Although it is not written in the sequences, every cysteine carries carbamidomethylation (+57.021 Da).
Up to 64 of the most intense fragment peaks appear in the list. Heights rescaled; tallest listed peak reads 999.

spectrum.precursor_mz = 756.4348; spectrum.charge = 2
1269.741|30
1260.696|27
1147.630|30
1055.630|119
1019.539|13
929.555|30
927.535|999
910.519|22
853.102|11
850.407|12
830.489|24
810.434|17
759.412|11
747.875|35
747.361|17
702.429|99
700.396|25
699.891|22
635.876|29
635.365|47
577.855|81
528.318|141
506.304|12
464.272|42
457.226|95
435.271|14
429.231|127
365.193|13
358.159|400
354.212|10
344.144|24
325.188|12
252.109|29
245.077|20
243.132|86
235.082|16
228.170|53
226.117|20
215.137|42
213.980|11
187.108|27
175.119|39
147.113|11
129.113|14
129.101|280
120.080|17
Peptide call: IEDVKPQPVALFR (0.99)
Modifications: none | Theoretical neutral mass: 1510.8508 Da | Error: +2.8 ppm | Backbone bonds with an ion: 10 of 12 | Protein match: Mitochondrial import receptor subunit tomm-70 (tomm-70, Q02335) | Protein positions: 180-192 | Protein's organism: Caenorhabditis elegans | Order taken from the database: P8-V9, L11-F12
What each peak is: 175.119 (y1 +R), 435.271 (y3 +LF), 506.304 (y4 +A), 702.429 (y6 +PV), 830.489 (y7 +Q), 927.535 (y8 +P), 464.272 (y8++), 1055.630 (y9 +K), 528.318 (y9++), 577.855 (y10++ +V), 1269.741 (y11 +D), 635.365 (y11++), 699.891 (y12++ +E), 243.132 (b2 +IE), 358.159 (b3 +D), 457.226 (b4 +V), 810.434 (b7 +KPQ), 910.519 (y8-NH3), 215.137 (a2), 429.231 (a4), 226.117 (int(PQ)), 228.170 (int(VK)), 245.077 (int(ED)), 325.188 (int(QPV)), 344.144 (int(EDV)), 354.212 (int(KPQ)), 120.080 (imm F), 129.113 (imm R), 700.396 (y12++ isotope)

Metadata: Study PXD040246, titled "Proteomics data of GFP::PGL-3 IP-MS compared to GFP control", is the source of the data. organism=Caenorhabditis elegans. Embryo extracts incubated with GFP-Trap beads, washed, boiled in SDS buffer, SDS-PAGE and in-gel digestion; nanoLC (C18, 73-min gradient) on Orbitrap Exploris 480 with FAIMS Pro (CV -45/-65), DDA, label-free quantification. Conditions of this sample: material: embryos; treatment: heat stress (26 °C); extract: GFP-Trap immunoprecipitation. Protease: trypsin. These are HCD spectra acquired on Orbitrap Exploris 480.